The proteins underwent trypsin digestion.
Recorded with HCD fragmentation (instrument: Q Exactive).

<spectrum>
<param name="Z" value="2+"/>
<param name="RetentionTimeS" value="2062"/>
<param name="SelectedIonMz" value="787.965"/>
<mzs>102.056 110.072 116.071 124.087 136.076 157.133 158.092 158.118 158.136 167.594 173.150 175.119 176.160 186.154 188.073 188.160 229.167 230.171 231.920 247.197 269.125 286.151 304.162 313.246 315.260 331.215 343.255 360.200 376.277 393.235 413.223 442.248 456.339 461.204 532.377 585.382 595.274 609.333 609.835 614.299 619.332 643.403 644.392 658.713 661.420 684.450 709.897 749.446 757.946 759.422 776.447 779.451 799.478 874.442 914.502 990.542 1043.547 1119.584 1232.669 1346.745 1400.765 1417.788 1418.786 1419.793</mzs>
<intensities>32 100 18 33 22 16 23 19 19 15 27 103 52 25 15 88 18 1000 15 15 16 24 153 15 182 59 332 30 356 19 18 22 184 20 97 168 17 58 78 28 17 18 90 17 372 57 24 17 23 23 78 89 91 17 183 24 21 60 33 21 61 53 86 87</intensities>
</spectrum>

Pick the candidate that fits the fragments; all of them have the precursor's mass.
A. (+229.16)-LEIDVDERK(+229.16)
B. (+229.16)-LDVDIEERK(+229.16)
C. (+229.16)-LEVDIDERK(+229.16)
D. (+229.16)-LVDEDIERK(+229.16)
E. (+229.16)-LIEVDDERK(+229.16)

E, i.e. (+229.16)-LIEVDDERK(+229.16).

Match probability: 0.99
Marked peaks: 376.277 is y1; 532.377 is y2; 661.420 is y3; 776.447 is y4; 990.542 is y6; 1119.584 is y7; 1232.669 is y8; 343.255 is b1; 456.339 is b2; 585.382 is b3; 684.450 is b4; 799.478 is b5; 914.502 is b6; 1043.547 is b7; 643.403 is y3-H2O; 644.392 is y3-NH3; 759.422 is y4-NH3; 874.442 is y5-NH3; 315.260 is a1; 779.451 is prec-NH3(2+); 286.151 is internal ER; 102.056 is imm E; 230.171 is intact tag